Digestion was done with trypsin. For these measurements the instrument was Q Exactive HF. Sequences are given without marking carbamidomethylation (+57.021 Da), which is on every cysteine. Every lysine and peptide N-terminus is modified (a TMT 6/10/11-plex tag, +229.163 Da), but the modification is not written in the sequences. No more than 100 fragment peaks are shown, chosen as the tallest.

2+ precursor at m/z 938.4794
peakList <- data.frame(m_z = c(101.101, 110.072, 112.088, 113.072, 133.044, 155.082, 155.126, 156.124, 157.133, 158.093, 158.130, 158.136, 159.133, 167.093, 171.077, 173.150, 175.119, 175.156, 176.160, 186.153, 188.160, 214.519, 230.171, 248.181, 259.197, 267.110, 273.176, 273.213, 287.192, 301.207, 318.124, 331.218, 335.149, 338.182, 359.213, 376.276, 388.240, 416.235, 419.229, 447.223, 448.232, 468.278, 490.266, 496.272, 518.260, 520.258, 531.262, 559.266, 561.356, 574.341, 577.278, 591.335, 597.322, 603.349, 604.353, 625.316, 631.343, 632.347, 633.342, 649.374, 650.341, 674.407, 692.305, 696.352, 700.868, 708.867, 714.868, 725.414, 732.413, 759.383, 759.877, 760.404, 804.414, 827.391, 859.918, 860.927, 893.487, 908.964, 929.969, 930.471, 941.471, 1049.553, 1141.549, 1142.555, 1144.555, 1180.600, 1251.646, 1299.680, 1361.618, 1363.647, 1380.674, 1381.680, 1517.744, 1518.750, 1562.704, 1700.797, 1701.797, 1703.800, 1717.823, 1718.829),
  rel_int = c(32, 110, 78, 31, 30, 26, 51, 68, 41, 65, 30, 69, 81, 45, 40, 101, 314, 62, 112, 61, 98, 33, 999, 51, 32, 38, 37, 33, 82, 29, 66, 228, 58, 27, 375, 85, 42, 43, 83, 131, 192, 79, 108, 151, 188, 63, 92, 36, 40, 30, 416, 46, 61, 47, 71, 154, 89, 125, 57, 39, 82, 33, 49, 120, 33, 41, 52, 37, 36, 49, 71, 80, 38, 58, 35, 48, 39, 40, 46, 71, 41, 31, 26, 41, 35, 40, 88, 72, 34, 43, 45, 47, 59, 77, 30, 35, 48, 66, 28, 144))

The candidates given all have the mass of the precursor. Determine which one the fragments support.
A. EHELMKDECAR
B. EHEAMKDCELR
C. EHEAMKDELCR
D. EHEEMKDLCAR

C fits best.

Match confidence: secure, 99%
Annotation:
tag ion: 230.171
y4: 577.278
b1: 359.213
y1: 175.119
a1: 331.218
y3: 448.232
b3: 625.316
b2: 496.272
b4: 696.352
imm. H: 110.072
y8: 1251.646
b7^2+: 650.341
a2: 468.278
imm. R-NH3: 112.088
y10 isotope: 1518.750
b7: 1299.680
p-NH3^2+ isotope: 930.471
y2-NH3: 318.124
y1-NH3: 158.093
a3: 597.322
y10: 1517.744
b5: 827.391
y2: 335.149
b8^2+: 714.868
y10^2+: 759.383
y5: 692.305
y9 isotope: 1381.680
p-NH3^2+: 929.969
y9: 1380.674
y9-NH3: 1363.647
y7: 1180.600
y4-H2O: 559.266
y6: 1049.553
imm. C(cam): 133.044